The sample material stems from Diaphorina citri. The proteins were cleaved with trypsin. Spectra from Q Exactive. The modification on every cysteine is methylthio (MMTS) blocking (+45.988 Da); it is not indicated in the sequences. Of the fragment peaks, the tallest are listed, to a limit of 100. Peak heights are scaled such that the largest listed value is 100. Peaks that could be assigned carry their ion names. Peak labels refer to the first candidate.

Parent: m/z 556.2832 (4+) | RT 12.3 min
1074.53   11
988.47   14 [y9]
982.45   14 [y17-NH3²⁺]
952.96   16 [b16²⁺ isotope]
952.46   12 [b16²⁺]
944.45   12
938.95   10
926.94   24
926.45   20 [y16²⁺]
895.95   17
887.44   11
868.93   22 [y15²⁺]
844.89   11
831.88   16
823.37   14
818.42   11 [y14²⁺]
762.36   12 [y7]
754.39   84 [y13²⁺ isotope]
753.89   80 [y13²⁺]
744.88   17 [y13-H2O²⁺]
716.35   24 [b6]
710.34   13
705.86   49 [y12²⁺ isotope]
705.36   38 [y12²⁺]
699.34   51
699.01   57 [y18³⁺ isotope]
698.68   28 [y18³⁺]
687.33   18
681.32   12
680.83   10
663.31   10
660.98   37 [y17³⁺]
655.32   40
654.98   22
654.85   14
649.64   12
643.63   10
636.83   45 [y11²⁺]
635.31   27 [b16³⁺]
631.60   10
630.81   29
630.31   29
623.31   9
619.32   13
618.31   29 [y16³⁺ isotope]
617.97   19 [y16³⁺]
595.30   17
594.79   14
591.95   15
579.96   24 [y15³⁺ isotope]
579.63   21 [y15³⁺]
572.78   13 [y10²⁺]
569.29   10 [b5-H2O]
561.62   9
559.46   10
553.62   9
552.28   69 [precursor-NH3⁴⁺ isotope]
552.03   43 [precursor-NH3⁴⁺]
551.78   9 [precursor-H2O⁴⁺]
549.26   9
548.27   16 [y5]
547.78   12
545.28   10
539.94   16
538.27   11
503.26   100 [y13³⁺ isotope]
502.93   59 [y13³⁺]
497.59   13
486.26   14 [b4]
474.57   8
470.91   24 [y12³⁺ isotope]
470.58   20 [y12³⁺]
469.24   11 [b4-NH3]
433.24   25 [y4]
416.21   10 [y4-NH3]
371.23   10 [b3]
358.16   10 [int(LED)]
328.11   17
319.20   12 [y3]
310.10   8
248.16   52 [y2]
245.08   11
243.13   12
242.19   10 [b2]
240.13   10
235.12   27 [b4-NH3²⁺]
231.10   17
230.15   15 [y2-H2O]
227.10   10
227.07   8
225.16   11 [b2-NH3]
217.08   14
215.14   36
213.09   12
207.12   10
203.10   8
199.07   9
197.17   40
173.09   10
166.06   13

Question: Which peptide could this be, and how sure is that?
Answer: KLEDTEPHKRPEVDDNATK (almost certain)

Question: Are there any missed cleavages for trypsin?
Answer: The enzyme failed to cut after K1 and K9, giving a count of 2.

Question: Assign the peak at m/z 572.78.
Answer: Ion y10²⁺ is the peak at m/z 572.78: the last 10 residues (RPEVDDNATK), charge 2+.